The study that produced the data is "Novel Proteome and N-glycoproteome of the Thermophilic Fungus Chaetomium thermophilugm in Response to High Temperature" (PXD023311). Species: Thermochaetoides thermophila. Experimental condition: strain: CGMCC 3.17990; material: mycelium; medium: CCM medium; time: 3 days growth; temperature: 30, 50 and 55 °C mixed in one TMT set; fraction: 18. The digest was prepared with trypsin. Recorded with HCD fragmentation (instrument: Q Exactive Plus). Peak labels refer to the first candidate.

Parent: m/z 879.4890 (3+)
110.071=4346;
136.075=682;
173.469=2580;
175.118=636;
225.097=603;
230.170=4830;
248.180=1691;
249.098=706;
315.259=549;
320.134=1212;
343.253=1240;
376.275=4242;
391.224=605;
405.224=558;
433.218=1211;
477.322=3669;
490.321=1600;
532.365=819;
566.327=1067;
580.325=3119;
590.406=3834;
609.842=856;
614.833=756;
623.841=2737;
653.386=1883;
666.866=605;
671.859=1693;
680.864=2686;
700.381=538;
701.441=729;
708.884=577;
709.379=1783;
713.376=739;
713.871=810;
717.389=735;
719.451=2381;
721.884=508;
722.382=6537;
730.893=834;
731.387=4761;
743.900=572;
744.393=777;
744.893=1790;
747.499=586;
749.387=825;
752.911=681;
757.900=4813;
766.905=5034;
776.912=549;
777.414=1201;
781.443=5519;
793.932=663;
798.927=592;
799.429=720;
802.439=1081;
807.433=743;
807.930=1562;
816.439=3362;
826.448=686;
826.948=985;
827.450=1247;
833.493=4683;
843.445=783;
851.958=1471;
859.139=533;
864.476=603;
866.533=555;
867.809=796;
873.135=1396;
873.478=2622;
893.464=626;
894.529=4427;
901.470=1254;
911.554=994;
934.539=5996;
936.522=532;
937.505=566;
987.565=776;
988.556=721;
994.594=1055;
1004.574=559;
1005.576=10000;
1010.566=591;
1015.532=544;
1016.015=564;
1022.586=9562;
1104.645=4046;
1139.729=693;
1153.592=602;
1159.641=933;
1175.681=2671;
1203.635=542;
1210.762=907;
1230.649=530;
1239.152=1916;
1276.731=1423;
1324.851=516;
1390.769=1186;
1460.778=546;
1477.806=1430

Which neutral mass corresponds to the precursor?
Result 2635.445 Da; calc: (m/z − 1.00728) × 3.

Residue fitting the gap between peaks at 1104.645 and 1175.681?
They sit 71.036 apart, and that matches alanine (A) (residue mass 71.037).

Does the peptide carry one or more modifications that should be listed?
Yes. On the peptide: a TMT 6/10/11-plex tag on the N-terminus and a TMT 6/10/11-plex tag on K19.

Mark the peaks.
376.28 -> y1 +K(+229.16); 477.32 -> y2 +T; 590.41 -> y3 +L; 719.45 -> y4 +E; 833.49 -> y5 +N; 934.54 -> y6 +T; 1005.58 -> y7 +A; 1104.65 -> y8 +V; 1175.68 -> y9 +A; 1276.73 -> y10 +T; 1390.77 -> y11 +N; 1477.81 -> y12 +S; 807.93 -> y13 2+ +H; 343.25 -> b1 +(+229.16)-L; 490.32 -> b2 +F; 653.39 -> b3 +Y; 781.44 -> b4 +Q; 894.53 -> b5 +L; 1022.59 -> b6 +Q; 1159.64 -> b7 +H; 580.33 -> b7 2+; 623.84 -> b8 2+ +S; 680.86 -> b9 2+ +N; 731.39 -> b10 2+ +T; 766.91 -> b11 2+ +A; 816.44 -> b12 2+ +V; 851.96 -> b13 2+ +A; 701.44 -> y4-H2O; 987.57 -> y7-H2O; 988.56 -> y7-NH3; 1460.78 -> y12-NH3; 730.89 -> y12-NH3 2+; 798.93 -> y13-H2O 2+; 799.43 -> y13-NH3 2+; 1004.57 -> b6-H2O; 614.83 -> b8-H2O 2+; 671.86 -> b9-H2O 2+; 722.38 -> b10-H2O 2+; 757.90 -> b11-H2O 2+; 807.43 -> b12-H2O 2+; 843.45 -> b13-NH3 2+; 315.26 -> a1; 866.53 -> a5; 994.59 -> a6; 873.48 -> parent-H2O 3+; 225.10 -> internal HS; 110.07 -> imm. H; 136.08 -> imm. Y; 230.17 -> intact tag

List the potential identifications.
(+229.16)-LFYQLQHSNTAVATNELTK(+229.16) [99%]

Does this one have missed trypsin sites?
No missed cleavages.

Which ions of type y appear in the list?
y1, y2, y3, y4, y5, y6, y7, y8, y9, y10, y11, y12 and y13.

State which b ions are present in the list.
b1, b2, b3, b4, b5, b6, b7, b8, b9, b10, b11, b12 and b13.